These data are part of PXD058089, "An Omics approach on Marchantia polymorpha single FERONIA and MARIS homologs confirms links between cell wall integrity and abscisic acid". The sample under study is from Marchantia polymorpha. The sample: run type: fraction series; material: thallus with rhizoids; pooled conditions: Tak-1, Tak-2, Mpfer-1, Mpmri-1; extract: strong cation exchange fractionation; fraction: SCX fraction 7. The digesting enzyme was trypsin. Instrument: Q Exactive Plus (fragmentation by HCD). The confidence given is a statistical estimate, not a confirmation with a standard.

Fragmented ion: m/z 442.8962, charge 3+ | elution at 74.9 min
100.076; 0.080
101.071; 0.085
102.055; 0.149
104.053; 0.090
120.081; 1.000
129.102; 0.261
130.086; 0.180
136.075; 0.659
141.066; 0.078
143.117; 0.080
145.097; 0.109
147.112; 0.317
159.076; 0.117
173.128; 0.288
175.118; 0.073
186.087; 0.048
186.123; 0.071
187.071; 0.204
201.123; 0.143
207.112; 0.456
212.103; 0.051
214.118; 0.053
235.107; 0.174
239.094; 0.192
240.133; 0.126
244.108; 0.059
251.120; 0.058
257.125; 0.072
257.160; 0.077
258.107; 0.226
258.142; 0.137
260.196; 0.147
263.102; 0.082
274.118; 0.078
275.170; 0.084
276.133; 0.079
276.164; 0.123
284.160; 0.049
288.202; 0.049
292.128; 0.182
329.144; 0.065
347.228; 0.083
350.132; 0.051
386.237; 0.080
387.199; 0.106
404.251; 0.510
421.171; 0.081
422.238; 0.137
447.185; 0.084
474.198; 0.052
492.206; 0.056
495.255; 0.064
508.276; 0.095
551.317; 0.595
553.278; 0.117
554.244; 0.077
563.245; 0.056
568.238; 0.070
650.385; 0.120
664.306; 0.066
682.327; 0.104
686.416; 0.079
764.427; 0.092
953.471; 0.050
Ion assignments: Imm-E 102.06, Imm-F 120.08, y1-H2O+ 129.10, y1-NH3+ 130.09, Imm-Y 136.08, y1+ 147.11, internal GE-CO 159.08, internal SL-CO 173.13, internal AN 186.09, internal NV-CO 186.12, internal GE 187.07, internal SL 201.12, a2+ 207.11, internal NV 214.12, b2+ 235.11, internal GSL-H2O 240.13, internal AAN 257.13, internal GEA 258.11, internal GSL 258.14, y2+ 260.20, b3-H2O+ 274.12, y5++ 276.16, b3+ 292.13, internal GEAA 329.14, y3+ 347.23, internal YGE 350.13, y4-H2O+ 386.24, y4+ 404.25, b4+ 421.17, b5-H2O+ 474.20, b5+ 492.21, y5+ 551.32, b6+ 563.25, y6+ 650.39, y7+ 764.43
Likeliest peptide: AYGEAANVFGSLK
Confidence: secure
Molecular formula: C60H91N15O19 | Theoretical neutral mass: 1325.6616 Da | Error: +3.9 ppm | Share of listed intensity explained: 74% | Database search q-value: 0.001 | From protein: 23 kDa subunit of oxygen evolving system of photosystem II (AXG93_3817s1310, A0A176W0G6) | Observed mass: 1325.667 Da